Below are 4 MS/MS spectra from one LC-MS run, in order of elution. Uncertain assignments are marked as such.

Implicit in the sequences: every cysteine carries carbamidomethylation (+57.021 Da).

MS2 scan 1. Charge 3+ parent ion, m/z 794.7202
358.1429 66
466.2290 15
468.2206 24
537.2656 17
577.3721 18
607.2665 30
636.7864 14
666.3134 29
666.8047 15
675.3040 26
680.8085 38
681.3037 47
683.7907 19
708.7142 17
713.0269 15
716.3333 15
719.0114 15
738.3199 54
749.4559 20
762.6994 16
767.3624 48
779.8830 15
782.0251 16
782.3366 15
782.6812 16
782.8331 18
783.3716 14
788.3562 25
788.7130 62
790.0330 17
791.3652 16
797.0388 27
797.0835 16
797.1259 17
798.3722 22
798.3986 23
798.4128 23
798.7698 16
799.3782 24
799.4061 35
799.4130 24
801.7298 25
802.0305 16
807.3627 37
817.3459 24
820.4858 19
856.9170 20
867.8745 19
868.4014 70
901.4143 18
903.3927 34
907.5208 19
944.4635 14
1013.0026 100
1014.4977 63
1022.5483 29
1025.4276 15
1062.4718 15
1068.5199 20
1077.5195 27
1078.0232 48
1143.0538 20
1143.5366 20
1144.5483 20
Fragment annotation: 577.3721 -> y5 | 749.4559 -> y7 | 820.4858 -> y8 | 907.5208 -> y9 | 1022.5483 -> y10 | 856.9170 -> y15++ | 1013.0026 -> y18++ | 1077.5195 -> y19++ | 1143.0538 -> y20++ | 358.1429 -> b3 | 468.2206 -> b8++ | 607.2665 -> b10++ | 680.8085 -> b11++ | 738.3199 -> b12++ | 817.3459 -> b14++ | 867.8745 -> b15++ | 903.3927 -> b16++ | 779.8830 -> y14-NH3++ | 1068.5199 -> y19-H2O++ | 788.7130 -> precursor-H2O+++ | 681.3037 -> b11++ M+1 | 1078.0232 -> y19++ M+1
Possible sequences:
  PMEPSKHQYDFDSATAIGFLK (confidence 99%)
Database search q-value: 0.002; Protein match: Xylose isomerase (xylA, A0A444VT62)

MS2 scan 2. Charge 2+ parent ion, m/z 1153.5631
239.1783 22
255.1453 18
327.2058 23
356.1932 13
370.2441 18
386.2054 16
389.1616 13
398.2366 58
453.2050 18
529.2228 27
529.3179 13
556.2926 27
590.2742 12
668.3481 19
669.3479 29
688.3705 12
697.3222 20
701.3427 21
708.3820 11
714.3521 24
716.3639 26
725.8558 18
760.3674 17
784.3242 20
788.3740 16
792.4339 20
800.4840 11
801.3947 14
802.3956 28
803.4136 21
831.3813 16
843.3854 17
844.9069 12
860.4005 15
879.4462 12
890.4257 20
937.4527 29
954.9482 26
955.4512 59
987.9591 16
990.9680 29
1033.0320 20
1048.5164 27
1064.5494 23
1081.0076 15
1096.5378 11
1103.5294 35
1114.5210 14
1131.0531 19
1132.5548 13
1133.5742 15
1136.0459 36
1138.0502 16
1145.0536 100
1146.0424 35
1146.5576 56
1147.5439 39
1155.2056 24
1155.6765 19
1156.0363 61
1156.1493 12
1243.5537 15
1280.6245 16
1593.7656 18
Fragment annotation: 792.4339 -> y6 | 1064.5494 -> y9 | 1280.6245 -> y11 | 954.9482 -> y18++ | 1096.5378 -> y21++ | 327.2058 -> b4 | 398.2366 -> b5 | 714.3521 -> b8 | 801.3947 -> b9 | 955.4512 -> b11 | 788.3740 -> y15-NH3++ | 844.9069 -> y16-H2O++ | 697.3222 -> b8-NH3 | 937.4527 -> b11-H2O | 370.2441 -> a5 | 1145.0536 -> precursor-NH3++ | 529.2228 -> int. PATN[+0.9840]GS
Possible sequences:
  GGVLAMANSGPATN[+0.9840]GSQFFITHK (confidence 55%)
  another sequence or form (confidence 45%)

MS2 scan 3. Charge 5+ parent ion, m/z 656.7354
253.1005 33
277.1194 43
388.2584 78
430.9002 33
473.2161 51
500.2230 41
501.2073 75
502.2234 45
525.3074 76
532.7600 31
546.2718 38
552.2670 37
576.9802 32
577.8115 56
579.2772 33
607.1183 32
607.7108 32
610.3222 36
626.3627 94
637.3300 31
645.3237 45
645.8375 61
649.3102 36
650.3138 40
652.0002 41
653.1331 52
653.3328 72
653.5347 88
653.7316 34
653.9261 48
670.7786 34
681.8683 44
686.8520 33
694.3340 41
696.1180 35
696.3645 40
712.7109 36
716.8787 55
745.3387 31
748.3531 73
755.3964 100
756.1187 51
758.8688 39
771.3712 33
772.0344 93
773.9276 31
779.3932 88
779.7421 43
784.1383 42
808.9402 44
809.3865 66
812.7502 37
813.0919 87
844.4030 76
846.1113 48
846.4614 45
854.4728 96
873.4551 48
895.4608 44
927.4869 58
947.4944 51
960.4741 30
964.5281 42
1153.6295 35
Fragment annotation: 388.2584 -> y4 | 525.3074 -> y5 | 626.3627 -> y6 | 755.3964 -> y7 | 854.4728 -> y8 | 1153.6295 -> y11 | 645.8375 -> y12++ | 430.9002 -> y12+++ | 716.8787 -> y14++ | 808.9402 -> y16++ | 873.4551 -> y17++ | 812.7502 -> y23+++ | 501.2073 -> b4 | 745.3387 -> b6 | 844.4030 -> b7 | 694.3340 -> b12++ | 809.3865 -> b22+++ | 637.3300 -> y12-NH3++ | 500.2230 -> b9-NH3++ | 758.8688 -> b13-H2O++ | 473.2161 -> a4 | 653.1331 -> precursor-H2O^5 | 653.3328 -> precursor-NH3^5 | 277.1194 -> int. FE | 645.3237 -> int. PFVTAE | 653.5347 -> precursor-NH3^5 M+1 | 653.7316 -> precursor-NH3^5 M+2 | 653.9261 -> precursor-NH3^5 M+3 | 813.0919 -> y23+++ M+1
Possible sequences:
  FTN[+0.9840]HPFVTAENKFEALAAHDAIVETHGALK (confidence 75%)
  another sequence or form (confidence 25%)

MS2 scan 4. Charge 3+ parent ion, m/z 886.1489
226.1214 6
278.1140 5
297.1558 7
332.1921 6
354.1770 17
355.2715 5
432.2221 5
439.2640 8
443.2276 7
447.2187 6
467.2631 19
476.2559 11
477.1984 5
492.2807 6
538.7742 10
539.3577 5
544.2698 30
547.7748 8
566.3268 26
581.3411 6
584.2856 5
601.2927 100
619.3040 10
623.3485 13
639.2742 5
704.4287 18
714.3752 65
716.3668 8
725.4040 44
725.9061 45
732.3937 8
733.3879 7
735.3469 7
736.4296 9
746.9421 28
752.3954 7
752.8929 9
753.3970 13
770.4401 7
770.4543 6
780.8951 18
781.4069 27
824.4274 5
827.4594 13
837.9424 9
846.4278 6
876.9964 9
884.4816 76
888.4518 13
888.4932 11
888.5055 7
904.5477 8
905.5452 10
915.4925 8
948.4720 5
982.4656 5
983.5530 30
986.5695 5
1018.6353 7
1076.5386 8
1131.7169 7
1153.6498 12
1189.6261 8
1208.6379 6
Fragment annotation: 332.1921 -> y4 | 447.2187 -> y5 | 544.2698 -> y6 | 601.2927 -> y7 | 714.3752 -> y8 | 827.4594 -> y9 | 884.4816 -> y10 | 983.5530 -> y11 | 492.2807 -> y11++ | 1153.6498 -> y13 | 725.4040 -> y16++ | 619.3040 -> b5 | 732.3937 -> b6 | 846.4278 -> b7 | 1076.5386 -> b9-H2O | 1189.6261 -> b10-H2O | 297.1558 -> int. PQA | 354.1770 -> int. PQAG | 467.2631 -> int. PQAGI | 566.3268 -> int. PQAGIV | 725.9061 -> y16++ M+1
Possible sequences:
  LLYDNLNFTLPQAGIVGIIGPN[+0.9840]GAGK (confidence 98%)
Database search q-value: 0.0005

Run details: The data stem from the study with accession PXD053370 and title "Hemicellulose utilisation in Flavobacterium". Species of origin: Flavobacterium sp. F52. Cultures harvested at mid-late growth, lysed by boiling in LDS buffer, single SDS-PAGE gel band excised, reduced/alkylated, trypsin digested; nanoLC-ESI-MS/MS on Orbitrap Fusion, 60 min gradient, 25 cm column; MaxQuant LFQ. For digestion, trypsin was used. Measured on Orbitrap Fusion.